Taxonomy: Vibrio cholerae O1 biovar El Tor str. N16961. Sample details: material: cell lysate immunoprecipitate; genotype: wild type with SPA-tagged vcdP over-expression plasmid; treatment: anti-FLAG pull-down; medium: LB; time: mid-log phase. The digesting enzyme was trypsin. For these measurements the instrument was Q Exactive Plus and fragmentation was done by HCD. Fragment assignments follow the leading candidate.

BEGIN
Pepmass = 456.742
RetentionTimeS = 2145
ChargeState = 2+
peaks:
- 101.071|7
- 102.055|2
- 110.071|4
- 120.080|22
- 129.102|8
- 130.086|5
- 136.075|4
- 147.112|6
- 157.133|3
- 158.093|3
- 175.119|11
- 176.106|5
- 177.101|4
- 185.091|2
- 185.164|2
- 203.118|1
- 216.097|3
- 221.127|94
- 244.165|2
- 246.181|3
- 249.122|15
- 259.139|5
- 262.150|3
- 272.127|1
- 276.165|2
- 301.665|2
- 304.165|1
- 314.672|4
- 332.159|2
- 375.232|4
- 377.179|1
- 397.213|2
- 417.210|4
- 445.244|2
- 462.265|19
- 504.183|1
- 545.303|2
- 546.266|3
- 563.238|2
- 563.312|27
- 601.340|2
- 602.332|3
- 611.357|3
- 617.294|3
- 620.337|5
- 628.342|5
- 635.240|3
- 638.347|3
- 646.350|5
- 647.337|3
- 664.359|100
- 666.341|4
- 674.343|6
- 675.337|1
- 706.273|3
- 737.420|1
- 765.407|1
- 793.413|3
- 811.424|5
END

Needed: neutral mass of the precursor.
911.469 Da, found by subtracting 1.00728 from the m/z and multiplying the difference by 2.

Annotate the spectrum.
mz,ion
175.119,y1+ +R
276.165,y2+ +T
375.232,y3+ +V
462.265,y4+ +S
563.312,y5+ +T
664.359,y6+ +T
811.424,y7+ +F
249.122,b2+ +TF
158.093,y1-NH3+
259.139,y2-NH3+
545.303,y5-H2O+
646.350,y6-H2O+
647.337,y6-NH3+
793.413,y7-H2O+
397.213,y7-H2O++
332.159,b3-H2O+
221.127,a2+
120.080,F immonium

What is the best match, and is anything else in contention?
TFTTSVTR - 0.99